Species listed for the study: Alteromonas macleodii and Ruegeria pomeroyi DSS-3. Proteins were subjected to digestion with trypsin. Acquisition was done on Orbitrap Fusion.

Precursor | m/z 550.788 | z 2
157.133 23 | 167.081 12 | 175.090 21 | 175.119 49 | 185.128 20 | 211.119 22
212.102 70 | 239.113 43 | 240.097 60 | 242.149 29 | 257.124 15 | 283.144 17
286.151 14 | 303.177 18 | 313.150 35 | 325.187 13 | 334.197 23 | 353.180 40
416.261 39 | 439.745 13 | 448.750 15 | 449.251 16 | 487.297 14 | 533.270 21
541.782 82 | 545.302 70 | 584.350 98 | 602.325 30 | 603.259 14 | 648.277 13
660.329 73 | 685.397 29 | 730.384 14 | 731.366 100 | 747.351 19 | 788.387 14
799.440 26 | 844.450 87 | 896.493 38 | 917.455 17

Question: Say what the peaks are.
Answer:
175.119: y1
303.177: y2
416.261: y3
545.302: y4
660.329: y5
731.366: y6
844.450: y7
257.124: b2
286.151: y2-NH3
239.113: b2-H2O
240.097: b2-NH3
353.180: b3-NH3
541.782: prec-H2O^2+
157.133: internal LA-CO
185.128: internal LA
242.149: internal QL

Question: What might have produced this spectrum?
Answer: QQLADELQR (prob. 99%)